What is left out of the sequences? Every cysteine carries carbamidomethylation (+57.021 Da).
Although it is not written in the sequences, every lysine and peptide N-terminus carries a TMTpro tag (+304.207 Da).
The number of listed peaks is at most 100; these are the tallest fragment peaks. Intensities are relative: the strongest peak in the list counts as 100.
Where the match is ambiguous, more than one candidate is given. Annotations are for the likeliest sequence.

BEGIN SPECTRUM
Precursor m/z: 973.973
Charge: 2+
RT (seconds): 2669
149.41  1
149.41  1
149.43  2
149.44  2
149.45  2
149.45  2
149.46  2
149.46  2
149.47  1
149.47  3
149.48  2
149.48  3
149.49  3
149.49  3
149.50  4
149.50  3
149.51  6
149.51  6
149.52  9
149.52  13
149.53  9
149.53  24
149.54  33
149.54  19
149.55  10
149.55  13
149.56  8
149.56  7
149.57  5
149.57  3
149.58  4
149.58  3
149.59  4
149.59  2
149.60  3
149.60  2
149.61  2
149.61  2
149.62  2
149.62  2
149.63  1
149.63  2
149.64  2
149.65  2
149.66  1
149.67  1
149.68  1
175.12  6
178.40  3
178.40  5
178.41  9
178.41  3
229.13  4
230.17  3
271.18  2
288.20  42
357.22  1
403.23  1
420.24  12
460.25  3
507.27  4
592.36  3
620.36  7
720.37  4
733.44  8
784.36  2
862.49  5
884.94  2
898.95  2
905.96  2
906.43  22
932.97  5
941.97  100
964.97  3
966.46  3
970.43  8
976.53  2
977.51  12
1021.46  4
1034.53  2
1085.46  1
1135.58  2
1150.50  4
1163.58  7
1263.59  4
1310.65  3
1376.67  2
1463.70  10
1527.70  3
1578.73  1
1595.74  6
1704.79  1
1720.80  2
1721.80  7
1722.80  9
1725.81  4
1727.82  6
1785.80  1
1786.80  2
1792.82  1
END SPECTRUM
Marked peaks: y1 +R (175.12); y2 +L (288.20); y3 +D (403.23); y6 +FSM(ox) (784.36); y8 +GE (970.43); y9 +D (1085.46); y13 (1527.70); b1 +D (420.24); b2 +S (507.27); b3 +L (620.36); b4 +L (733.44); b5 +Q(deam) (862.49); b6 +D (977.51); b7 +G (1034.53); b8 +E (1163.58); b9 +F (1310.65); y2-NH3 (271.18); y6-CH4SO (720.37); y8-CH4SO (906.43); y9-CH4SO (1021.46); y10-CH4SO (1150.50); y11-CH4SO (1263.59); y12-CH4SO (1376.67); y13-CH4SO (1463.70); b12-CH4SO (1595.74); a3 (592.36); a8 (1135.58); parent-CH4SO 2+ (941.97); parent-H2O 2+ (964.97)
Interpretation: DSLLQ(deam)DGEFSM(ox)DLR
Probability correct: 99%
Runners-up: none close
Calculated monoisotopic mass: 1945.9264 Da
Share of listed intensity explained: 48%
Cleavages seen: 12 of 13
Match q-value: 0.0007

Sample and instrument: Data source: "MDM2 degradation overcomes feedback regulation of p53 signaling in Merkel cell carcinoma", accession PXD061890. Taxonomy: Homo sapiens. The sample was digested using trypsin. For these measurements the instrument was Orbitrap Fusion Lumos and fragmentation was done by HCD.